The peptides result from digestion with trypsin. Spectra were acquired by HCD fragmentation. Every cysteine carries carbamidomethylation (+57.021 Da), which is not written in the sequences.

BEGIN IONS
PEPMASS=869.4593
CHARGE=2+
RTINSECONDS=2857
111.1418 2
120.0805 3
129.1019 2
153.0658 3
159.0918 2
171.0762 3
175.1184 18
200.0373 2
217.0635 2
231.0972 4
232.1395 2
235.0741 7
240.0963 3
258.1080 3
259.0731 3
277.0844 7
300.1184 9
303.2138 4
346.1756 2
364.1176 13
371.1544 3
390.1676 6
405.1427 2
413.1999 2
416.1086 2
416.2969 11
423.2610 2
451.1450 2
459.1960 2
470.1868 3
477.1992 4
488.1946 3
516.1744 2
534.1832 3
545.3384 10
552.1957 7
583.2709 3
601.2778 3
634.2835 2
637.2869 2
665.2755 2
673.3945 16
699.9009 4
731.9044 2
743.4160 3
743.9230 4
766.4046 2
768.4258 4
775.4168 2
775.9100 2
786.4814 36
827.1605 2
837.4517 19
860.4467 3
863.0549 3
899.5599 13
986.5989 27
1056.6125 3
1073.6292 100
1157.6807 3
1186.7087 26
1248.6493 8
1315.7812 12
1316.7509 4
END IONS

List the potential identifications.
  TSSM[Oxidation]EISSILQELKR: 99%

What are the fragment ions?
b2-18 = 171.0762; y1 = 175.1184; internal SM[Oxidation]-18 = 217.0635; internal SM[Oxidation] = 235.0741; b3-18 = 258.1080; internal M[Oxidation]E-18 = 259.0731; internal M[Oxidation]E = 277.0844; y2 = 303.2138; internal SM[Oxidation]E = 364.1176; internal M[Oxidation]EI = 390.1676; b4-18 = 405.1427; y3 = 416.2969; internal SSM[Oxidation]E = 451.1450; internal SM[Oxidation]EI = 477.1992; b5-64 = 488.1946; b5-18 = 534.1832; y4 = 545.3384; b5 = 552.1957; b6-64 = 601.2778; a6 = 637.2869; b6 = 665.2755; y5 = 673.3945; y12-64^2+ = 699.9009; y12^2+ = 731.9044; y13-64^2+ = 743.4160; y13-64^2+ M+1 = 743.9230; y13-18^2+ = 766.4046; y13^2+ = 775.4168; y6 = 786.4814; prec-64^2+ = 837.4517; prec-18^2+ = 860.4467; y7 = 899.5599; y8 = 986.5989; y9-17 = 1056.6125; y9 = 1073.6292; y10 = 1186.7087

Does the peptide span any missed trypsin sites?
Missed cleavage count: 1; located after K14.

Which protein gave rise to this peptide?
Centrosomal protein of 170 kDa (CEP170, Q5SW79), residues 1468 to 1482 (shared; other genes: 1).

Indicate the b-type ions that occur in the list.
b5 and b6.

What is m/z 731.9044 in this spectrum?
Assignment for m/z 731.9044: y12^2+, i.e. the last 12 residues (MEISSILQELKR), charge 2+.